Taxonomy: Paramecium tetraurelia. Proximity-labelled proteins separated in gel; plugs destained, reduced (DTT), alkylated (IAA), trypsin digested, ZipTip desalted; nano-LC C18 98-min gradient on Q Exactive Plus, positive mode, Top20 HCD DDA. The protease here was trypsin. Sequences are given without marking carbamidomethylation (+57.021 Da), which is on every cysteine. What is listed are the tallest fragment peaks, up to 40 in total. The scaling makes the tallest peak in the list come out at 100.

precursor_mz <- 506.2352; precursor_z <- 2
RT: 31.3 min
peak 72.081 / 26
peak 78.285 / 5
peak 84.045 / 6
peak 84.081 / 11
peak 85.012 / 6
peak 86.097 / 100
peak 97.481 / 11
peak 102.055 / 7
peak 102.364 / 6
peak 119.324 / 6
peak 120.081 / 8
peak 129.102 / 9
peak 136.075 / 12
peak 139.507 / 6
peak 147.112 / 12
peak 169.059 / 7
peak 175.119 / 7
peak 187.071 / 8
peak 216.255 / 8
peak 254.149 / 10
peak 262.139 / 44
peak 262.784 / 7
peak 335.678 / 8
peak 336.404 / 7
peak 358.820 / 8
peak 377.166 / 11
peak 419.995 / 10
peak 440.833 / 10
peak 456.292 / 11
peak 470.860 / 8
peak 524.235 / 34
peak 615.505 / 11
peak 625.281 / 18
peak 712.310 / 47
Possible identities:
1. EGLSTFDDK (prob. 0.99)
Modifications: none | Elemental formula: C43H66N10O18 | Calculated monoisotopic mass: 1010.4557 Da | Precursor mass error: +0.2 ppm | Bond coverage: 7 of 8 | Protein: Jacalin-type lectin domain-containing protein (GSPATT00010996001, A0CVL1) | Organism: Paramecium tetraurelia | Neutral mass: 1010.456 Da
Peak annotations: immonium E-H2O = 84.045, immonium K-NH3 = 84.081, immonium L/I = 86.097, a(1) = 102.055, immonium F = 120.081, y(1)-H2O = 129.102, y(1) = 147.112, b(2)-H2O = 169.059, b(2) = 187.071, y(2) = 262.139, y(3) = 377.166, y(4) = 524.235, y(5) = 625.281, y(6) = 712.310